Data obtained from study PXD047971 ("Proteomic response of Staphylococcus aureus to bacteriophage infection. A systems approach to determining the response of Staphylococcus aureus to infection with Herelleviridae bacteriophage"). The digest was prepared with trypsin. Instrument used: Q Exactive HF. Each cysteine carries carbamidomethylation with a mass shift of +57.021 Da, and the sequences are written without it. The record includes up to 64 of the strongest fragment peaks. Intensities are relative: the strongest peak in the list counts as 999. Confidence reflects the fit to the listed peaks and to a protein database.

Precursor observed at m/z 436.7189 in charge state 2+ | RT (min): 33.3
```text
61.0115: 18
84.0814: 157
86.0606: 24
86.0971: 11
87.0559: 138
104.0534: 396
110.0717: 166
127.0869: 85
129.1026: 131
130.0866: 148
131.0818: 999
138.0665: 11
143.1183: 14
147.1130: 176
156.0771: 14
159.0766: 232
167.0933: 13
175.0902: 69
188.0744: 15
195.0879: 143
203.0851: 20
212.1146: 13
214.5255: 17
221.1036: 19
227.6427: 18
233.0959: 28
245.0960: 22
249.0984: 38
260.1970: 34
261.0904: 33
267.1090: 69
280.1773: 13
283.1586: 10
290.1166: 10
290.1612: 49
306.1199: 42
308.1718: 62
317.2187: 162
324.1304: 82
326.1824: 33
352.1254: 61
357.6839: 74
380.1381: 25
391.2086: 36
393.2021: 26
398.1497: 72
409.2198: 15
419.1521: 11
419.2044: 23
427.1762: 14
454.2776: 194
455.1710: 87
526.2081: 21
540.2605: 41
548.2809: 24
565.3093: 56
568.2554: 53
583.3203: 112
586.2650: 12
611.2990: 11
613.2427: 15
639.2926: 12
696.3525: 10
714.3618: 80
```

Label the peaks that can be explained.
| m/z | ion |
|---|---|
| 147.11 | y1 +K |
| 260.20 | y2 +L |
| 317.22 | y3 +G |
| 454.28 | y4 +H |
| 227.64 | y4(2+) |
| 583.32 | y5 +E |
| 714.36 | y6 +M |
| 357.68 | y6(2+) |
| 393.20 | y7(2+) +A |
| 159.08 | b2 +SA |
| 290.12 | b3 +M |
| 613.24 | b6 +EHG |
| 129.10 | y1-H2O |
| 130.09 | y1-NH3 |
| 565.31 | y5-H2O |
| 283.16 | y5-H2O(2+) |
| 696.35 | y6-H2O |
| 131.08 | a2 |
| 167.09 | HG-CO internal |
| 175.09 | AM-CO internal |
| 195.09 | HG internal |
| 203.09 | AM internal |
| 233.10 | ME-CO internal |
| 249.10 | EH-H2O internal |
| 261.09 | ME internal |
| 267.11 | EH internal |
| 306.12 | EHG-H2O internal |
| 308.17 | HGL internal |
| 324.13 | EHG internal |
| 380.14 | MEH-H2O internal |
| 398.15 | MEH internal |
| 455.17 | MEHG internal |
| 84.08 | imm(K-NH3) |
| 86.10 | imm(L/I) |
| 104.05 | imm(M) |
| 110.07 | imm(H) |

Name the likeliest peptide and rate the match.
SAMEHGLK
Confidence: 99%

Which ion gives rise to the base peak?
The ion a2 accounts for m/z 131.0818: the first 2 residues (SA), charge 1+, minus CO.